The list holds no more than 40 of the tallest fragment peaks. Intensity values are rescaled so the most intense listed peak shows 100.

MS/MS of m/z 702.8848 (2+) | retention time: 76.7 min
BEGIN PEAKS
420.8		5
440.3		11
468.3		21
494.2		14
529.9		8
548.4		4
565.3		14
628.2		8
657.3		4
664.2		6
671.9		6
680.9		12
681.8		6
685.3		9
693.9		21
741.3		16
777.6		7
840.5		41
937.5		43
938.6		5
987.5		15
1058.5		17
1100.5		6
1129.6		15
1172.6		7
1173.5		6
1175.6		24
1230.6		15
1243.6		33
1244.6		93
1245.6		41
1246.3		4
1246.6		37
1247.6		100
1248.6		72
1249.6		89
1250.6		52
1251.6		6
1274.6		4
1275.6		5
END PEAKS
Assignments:
* 565.3 = y5
* 777.6 = y7 +LV
* 937.5 = y8 +C[+57.0215]
* 468.3 = b1 +[+304.2071]-Y
* 628.2 = b2 +C[+57.0215]
* 741.3 = b3 +L
* 840.5 = b4 +V
* 987.5 = b5 +F
* 1058.5 = b6 +A
* 1129.6 = b7 +A
* 1230.6 = b8 +T
* 440.3 = a1
* 693.9 = p-H2O++
* 938.6 = y8 M+1
Candidate sequences:
1. [+304.2071]-YC[+57.0215]LVFAATR (0.99)
Mods: a TMTpro tag on the N-terminus and carbamidomethylation on C2

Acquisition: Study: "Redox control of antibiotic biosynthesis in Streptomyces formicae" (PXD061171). Taxonomy: Streptomyces formicae. The proteins were cleaved with trypsin. The instrument was Orbitrap Eclipse, and the fragmentation method was CID. Fragment tolerance: 0.5 m/z.